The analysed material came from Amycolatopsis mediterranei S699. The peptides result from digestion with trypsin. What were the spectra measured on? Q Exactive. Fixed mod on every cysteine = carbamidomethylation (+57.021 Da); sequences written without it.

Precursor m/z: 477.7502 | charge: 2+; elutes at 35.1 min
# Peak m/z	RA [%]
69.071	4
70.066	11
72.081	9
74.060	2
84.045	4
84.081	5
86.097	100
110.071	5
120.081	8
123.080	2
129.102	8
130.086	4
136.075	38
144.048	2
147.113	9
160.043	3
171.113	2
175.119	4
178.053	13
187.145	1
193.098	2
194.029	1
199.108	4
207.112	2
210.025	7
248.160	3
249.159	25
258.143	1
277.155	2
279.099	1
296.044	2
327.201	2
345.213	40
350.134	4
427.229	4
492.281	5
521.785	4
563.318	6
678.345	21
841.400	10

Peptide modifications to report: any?
Negative.

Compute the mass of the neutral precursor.
953.486 Da, i.e. (m/z − 1.00728) × 2.

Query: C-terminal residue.
Lysine, i.e. K.

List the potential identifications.
- IYDAFPTK (99%)

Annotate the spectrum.
immonium L/I = 86.097, y3 = 345.213, immonium Y = 136.075, a2 = 249.159, y6 = 678.345, immonium P = 70.066, y7 = 841.400, y1 = 147.113, immonium F = 120.081, y1-H2O = 129.102, y5 = 563.318, y4 = 492.281, immonium K-NH3 = 84.081, y1-NH3 = 130.086, int(PT) = 199.108, int(YDA) = 350.134, y2 = 248.160, b2 = 277.155, y3-H2O = 327.201, immonium T = 74.060, int(PT-CO) = 171.113, int(YD) = 279.099

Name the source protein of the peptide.
Short chain dehydrogenase (RAM_41680, A0A9R0P5N2), residues 573 to 580.

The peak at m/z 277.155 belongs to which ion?
m/z 277.155 is identified as b2, representing the first 2 residues (IY), charge 1+.

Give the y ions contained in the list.
y1, y2, y3, y4, y5, y6 and y7.